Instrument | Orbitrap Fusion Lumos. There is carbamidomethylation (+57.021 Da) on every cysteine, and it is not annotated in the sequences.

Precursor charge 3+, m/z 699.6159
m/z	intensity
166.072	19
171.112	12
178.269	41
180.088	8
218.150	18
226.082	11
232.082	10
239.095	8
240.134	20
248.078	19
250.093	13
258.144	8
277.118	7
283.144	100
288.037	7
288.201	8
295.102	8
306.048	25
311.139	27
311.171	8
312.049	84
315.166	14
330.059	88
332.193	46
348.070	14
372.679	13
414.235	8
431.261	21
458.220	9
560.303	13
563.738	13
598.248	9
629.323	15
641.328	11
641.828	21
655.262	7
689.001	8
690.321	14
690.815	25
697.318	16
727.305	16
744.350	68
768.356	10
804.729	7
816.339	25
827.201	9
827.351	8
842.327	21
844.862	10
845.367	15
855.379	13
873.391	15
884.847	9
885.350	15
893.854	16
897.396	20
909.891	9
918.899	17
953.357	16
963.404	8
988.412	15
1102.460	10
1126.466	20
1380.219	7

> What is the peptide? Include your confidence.
* YFEKEAENDEDS[Phospho]EVNAK (prob. 99%)

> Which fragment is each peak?
218.15 is y(2), 240.13 is EK-H2O internal, 258.14 is EK internal, 277.12 is FE internal, 283.14 is a(2), 311.14 is b(2), 315.17 is y(3)-NH3, 332.19 is y(3), 372.68 is y(7)-H3PO4^2, 414.24 is y(4)-NH3, 431.26 is y(4), 458.22 is EKEA internal, 560.30 is y(5), 563.74 is b(9)^2, 629.32 is y(6)-H3PO4, 697.32 is b(5), 727.31 is y(6), 744.35 is y(7)-H3PO4, 768.36 is b(6), 842.33 is y(7), 844.86 is y(15)-H3PO4^2, 845.37 is y(15)-H3PO4^2+i, 873.39 is y(8)-H3PO4, 884.85 is y(15)-H2O^2, 885.35 is y(15)-H2O^2+i, 893.85 is y(15)^2, 897.40 is b(7), 953.36 is y(8)-H2O, 988.41 is y(9)-H3PO4, 1102.46 is y(10)-H3PO4, 1126.47 is b(9)

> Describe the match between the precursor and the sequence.
The computed m/z is 699.6159; the error is therefore 0.0 ppm.

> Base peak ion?
You are looking at a(2) at m/z 283.144, which corresponds to the first 2 residues (YF), charge 1+, minus CO.

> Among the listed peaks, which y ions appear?
y2, y3, y4, y5, y6, y7 and y15.

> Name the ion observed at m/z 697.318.
Identity of m/z 697.318: b(5) - the first 5 residues (YFEKE), charge 1+.